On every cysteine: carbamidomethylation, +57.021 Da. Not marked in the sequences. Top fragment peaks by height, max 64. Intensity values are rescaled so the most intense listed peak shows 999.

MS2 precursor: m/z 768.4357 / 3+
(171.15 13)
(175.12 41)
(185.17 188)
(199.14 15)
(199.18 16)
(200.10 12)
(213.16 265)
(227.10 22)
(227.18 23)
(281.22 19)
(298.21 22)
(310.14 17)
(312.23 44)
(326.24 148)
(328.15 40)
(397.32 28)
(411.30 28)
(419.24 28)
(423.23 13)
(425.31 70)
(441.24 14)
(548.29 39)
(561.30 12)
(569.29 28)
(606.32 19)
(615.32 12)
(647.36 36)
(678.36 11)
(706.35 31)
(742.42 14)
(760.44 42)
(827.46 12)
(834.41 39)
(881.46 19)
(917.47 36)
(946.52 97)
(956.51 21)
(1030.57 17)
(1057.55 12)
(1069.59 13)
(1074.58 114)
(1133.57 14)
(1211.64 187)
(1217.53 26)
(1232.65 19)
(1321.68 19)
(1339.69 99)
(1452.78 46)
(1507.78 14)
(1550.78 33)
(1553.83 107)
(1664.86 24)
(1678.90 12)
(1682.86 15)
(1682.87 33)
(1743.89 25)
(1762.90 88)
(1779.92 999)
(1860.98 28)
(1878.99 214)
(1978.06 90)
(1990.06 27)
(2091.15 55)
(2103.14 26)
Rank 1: VLIVVPETLQHQWLVEMLR 0.99
PTMs: none
Molecular formula: C107H175N27O27S
Calculated mass: 2302.2871 Da
Error: -0.8 ppm
Share of listed intensity explained: 88%
Backbone bonds with an ion: 16 of 18
Observed mass: 2302.285 Da
Order taken from the database: V1-L2, M17-L18
Fragment matches: y1+ 175.12 | y3+ 419.24 | y4+ 548.29 | y5+ 647.36 | y6+ 760.44 | y7+ 946.52 | y8+ 1074.58 | y9+ 1211.64 | y9++ 606.32 | y10+ 1339.69 | y11+ 1452.78 | y12+ 1553.83 | y13+ 1682.87 | y14+ 1779.92 | y15+ 1878.99 | y16+ 1978.06 | y17+ 2091.15 | b2+ 213.16 | b3+ 326.24 | b4+ 425.31 | y6-H2O+ 742.42 | y8-NH3+ 1057.55 | y10-H2O+ 1321.68 | y13-H2O+ 1664.86 | y14-NH3+ 1762.90 | y14-H2O++ 881.46 | y15-H2O+ 1860.98 | a2+ 185.17 | a4+ 397.32 | int. VV-CO 171.15 | int. VV 199.14 | int. LI-CO 199.18 | int. PE 227.10 | int. LI 227.18 | int. PET-H2O 310.14 | int. IVV 312.23 | int. PET 328.15 | int. PETL 441.24 | int. PETLQ 569.29 | int. PETLQH 706.35

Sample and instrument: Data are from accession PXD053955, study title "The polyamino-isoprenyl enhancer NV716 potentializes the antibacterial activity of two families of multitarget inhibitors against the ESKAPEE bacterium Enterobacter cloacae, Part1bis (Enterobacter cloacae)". The sample was sourced from Enterobacter cloacae. Conditions of this sample: strain: ATCC 23355; material: cell lysate; extract: streptavidin enrichment of click-labelled proteins. Enzymatic digestion was performed using trypsin. Data acquired on Q Exactive Plus. The software merged each recognised isotope cluster into one peak at charge 1.